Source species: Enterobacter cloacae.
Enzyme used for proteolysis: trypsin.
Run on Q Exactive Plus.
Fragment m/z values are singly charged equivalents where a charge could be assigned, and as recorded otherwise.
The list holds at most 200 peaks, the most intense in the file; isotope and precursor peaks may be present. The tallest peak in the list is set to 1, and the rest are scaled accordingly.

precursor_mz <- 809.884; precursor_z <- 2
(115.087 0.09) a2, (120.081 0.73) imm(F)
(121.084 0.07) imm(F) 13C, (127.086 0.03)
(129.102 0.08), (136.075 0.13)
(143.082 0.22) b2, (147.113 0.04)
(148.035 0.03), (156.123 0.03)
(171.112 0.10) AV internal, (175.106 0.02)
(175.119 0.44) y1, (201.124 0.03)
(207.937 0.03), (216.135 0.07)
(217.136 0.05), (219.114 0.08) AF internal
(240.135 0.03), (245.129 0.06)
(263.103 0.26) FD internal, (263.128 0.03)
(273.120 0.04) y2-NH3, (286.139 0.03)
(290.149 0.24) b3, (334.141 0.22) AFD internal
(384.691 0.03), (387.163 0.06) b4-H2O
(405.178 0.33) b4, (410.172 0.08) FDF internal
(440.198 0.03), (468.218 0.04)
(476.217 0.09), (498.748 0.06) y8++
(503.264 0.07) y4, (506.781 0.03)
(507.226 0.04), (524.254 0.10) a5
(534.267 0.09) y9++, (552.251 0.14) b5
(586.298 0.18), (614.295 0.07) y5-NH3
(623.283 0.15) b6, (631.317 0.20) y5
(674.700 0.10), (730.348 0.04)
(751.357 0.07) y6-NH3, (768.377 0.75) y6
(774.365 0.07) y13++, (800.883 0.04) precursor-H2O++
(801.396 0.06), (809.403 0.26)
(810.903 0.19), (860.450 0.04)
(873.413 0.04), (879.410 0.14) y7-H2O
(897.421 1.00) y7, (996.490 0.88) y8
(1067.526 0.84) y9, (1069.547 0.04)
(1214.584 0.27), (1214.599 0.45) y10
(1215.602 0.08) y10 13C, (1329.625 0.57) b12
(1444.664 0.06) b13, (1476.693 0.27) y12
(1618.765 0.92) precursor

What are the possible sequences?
{"AAFDFAVEHQNVDR": "99%"}